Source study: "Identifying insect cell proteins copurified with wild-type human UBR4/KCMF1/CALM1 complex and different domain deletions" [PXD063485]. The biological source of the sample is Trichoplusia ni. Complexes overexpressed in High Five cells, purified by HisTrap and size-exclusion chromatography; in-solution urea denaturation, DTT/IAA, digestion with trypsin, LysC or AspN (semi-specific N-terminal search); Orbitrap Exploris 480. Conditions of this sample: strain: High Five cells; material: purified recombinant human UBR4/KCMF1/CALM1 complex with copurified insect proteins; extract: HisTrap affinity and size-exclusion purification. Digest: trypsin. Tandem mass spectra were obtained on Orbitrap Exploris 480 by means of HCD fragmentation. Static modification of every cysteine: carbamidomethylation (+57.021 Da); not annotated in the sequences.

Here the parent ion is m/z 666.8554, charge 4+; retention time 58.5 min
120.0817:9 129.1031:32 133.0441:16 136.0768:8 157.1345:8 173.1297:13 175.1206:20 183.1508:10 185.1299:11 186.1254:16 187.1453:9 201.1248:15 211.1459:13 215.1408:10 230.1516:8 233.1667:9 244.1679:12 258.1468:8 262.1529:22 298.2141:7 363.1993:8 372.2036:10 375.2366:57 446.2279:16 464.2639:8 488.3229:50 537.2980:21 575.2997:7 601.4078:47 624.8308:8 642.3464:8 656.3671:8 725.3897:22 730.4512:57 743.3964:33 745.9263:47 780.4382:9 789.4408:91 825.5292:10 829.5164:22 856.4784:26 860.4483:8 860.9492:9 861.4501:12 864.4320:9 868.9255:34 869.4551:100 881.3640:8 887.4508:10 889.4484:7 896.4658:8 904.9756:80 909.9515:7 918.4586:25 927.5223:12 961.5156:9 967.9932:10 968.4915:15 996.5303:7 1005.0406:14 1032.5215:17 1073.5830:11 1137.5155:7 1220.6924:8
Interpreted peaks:
133.04  Imm-C(cam)
136.08  Imm-Y
157.13  int. LA-CO
173.13  int. LS-CO
175.12  y1
183.15  int. PL-CO
185.13  int. LA
201.12  int. LS
211.15  int. PL
230.15  b2
262.15  y2
363.20  b7-H2O^2
372.20  b7^2
375.24  y3
446.23  b4
464.26  b9^2
488.32  y4
601.41  y5
656.37  b6
725.39  b7-H2O
730.45  y6
743.40  b7
745.93  y13^2
780.44  y14-H2O^2
789.44  y14^2
829.52  y7
856.48  b8
860.45  y15-H2O^2
860.95  y15-NH3^2
861.45  y15-NH3^2+i
868.93  b16^2
869.46  y15^2
896.47  y16-NH3^2
904.98  y16^2
909.95  b17-NH3^2
918.46  b17^2
927.52  b9
961.52  y17^2
967.99  b18^2
968.49  b18^2+i
996.53  y18-NH3^2
1005.04  y18^2
1032.52  b19^2
1220.69  y10
Ranking: {"TKDTPLSLACSGGRYEVVELILSR": "very high, 99%"}
Modifications: only the fixed ones
Precursor error: -1.0 ppm
Cleavages seen: 17 of 23
Protein: Ankyrin repeat domain-containing protein 17 isoform X1 (LOC113496677, A0A7E5VUF2)
Residues: 1324-1347
Neutral mass: 2663.392 Da
Residues whose order the peaks leave open: T1-K2, D3-T4, P5-L6, G12-R14, Y15-E16